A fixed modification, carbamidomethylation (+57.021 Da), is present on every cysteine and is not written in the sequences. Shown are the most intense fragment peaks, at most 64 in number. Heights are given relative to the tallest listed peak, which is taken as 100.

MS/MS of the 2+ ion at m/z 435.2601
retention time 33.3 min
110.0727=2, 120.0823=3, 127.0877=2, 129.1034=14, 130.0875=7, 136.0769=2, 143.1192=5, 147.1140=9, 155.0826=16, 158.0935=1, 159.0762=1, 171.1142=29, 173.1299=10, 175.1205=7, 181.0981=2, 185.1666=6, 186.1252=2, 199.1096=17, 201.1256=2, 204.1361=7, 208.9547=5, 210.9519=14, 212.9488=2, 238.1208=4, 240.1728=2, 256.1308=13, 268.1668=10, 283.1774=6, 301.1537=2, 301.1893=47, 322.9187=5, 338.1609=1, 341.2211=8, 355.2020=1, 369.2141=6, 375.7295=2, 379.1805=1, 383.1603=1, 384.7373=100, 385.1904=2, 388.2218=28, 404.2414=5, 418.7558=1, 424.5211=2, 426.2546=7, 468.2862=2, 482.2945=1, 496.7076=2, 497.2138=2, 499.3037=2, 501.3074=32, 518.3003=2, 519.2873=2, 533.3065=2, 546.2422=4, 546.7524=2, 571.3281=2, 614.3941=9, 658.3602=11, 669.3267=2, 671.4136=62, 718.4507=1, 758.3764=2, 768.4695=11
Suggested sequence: TPGIISPGK (99%)
Modifications: none
Theoretical neutral mass: 868.5018 Da
Mass error: +4.4 ppm
Share of listed intensity explained: 81%
Bond coverage: 8 of 8
Protein match: GTPase Era, mitochondrial (ERAL1, O75616)
Position in protein: 168-176
Order not shown by the fragments: none
Identified fragments: int PG-CO = 127.0877; y1-H2O = 129.1034; y1-NH3 = 130.0875; y1 = 147.1140; int PG = 155.0826; a2 = 171.1142; int IS-CO = 173.1299; b2-H2O = 181.0981; y2-H2O = 186.1252; b2 = 199.1096; int IS = 201.1256; y2 = 204.1361; b3-H2O = 238.1208; b3 = 256.1308; int PGI = 268.1668; y3-H2O = 283.1774; y3 = 301.1893; a4 = 341.2211; int ISPG = 355.2020; b4 = 369.2141; y8-H2O++ = 375.7295; y8++ = 384.7373; y4 = 388.2218; precursor-H2O++ = 426.2546; int PGIIS = 468.2862; y5 = 501.3074; y6 = 614.3941; y7 = 671.4136; y8 = 768.4695

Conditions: The sample material stems from Homo sapiens. Fragmentation used: HCD.